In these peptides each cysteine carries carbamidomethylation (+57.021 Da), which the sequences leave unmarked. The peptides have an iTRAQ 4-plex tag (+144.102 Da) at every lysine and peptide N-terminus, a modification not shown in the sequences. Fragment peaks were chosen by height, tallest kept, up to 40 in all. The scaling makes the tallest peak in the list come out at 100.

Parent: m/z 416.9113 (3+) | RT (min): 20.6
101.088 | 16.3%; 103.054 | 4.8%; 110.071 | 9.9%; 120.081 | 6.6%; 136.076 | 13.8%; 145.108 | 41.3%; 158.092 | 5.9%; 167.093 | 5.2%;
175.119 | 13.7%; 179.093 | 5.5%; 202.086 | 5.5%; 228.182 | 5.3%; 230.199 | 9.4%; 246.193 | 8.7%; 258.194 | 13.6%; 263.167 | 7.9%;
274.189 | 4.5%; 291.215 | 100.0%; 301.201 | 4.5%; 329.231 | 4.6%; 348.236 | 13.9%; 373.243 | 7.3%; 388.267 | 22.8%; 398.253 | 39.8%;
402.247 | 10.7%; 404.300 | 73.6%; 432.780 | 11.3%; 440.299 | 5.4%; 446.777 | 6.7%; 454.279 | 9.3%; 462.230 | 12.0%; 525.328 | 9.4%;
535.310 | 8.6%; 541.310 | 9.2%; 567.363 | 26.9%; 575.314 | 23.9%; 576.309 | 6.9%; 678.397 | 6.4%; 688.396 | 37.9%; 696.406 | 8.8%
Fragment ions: 110.071 = immonium H, 136.076 = immonium Y, 145.108 = cleaved tag, 230.199 = a1, 258.194 = b1, 274.189 = y1-NH3, 291.215 = y1, 329.231 = b2, 388.267 = a3, 398.253 = b3-H2O, 404.300 = y2, 535.310 = b4-H2O, 567.363 = y3, 678.397 = y4-H2O, 696.406 = y4
Possible peptides:
#1 LASHEYLK [secure, 99%]
Mods: only the fixed ones
Chemical formula: C52[13C]6H93N13[15N]2O15
Precursor error: +0.3 ppm
Bonds covered: 6 of 7
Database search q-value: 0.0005
From protein: Lactadherin (MFGE8, Q08431)
Location: 149-156
Species: Homo sapiens
Stretches of unproven order: S3-H4

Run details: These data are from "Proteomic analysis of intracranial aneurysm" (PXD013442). Source organism: Homo sapiens. Sample conditions: material: brain vessel tissue; groups in itraq mix: control and three intracranial aneurysm subgroups (pooled). Protein cleavage by trypsin. The spectra come from LTQ Orbitrap, and fragmentation was by HCD.